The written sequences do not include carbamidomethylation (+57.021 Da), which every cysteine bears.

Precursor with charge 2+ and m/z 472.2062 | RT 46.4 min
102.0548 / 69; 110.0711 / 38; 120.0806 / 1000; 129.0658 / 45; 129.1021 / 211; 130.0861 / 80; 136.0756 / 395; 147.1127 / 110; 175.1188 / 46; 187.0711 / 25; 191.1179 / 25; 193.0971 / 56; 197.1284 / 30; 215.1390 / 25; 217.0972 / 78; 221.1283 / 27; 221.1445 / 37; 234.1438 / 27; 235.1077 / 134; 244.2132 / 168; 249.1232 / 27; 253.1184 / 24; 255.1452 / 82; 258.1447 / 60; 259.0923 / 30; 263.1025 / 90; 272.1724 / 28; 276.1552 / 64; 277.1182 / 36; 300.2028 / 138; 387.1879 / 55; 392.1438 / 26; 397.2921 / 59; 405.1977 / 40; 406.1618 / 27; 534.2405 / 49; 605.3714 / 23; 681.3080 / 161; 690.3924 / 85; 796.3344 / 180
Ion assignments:
147.11  y1 +K
276.16  y2 +E
405.20  y3 +E
534.24  y4 +E
681.31  y5 +F
796.33  y6 +D
263.10  b2 +FD
129.10  y1-H2O
130.09  y1-NH3
258.14  y2-H2O
387.19  y3-H2O
235.11  a2
249.12  int(FE-CO)
259.09  int(EE)
277.12  int(FE)
392.14  int(DFE)
406.16  int(FEE)
102.05  immonium E
120.08  immonium F
Candidate sequences:
- FDFEEEK [99%]
Modifications: none | Elemental formula: C43H58N8O16 | Calculated mass: 942.3971 Da | Precursor error: +0.8 ppm | Matched intensity: 63% | Bond coverage: 6 of 6 | Measured neutral mass: 942.398 Da

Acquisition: The sample was obtained from Entamoeba histolytica HM-1:IMSS. DSP crosslinking, anti-HA agarose immunoprecipitation, HA-peptide elution; SP3 cleanup, reduction/alkylation, on-bead trypsin digestion; nanoLC C18 reverse-phase, Orbitrap Fusion Lumos DDA with HCD; Mascot/Scaffold search. Digestion: trypsin. MS/MS acquired on Orbitrap Fusion Lumos.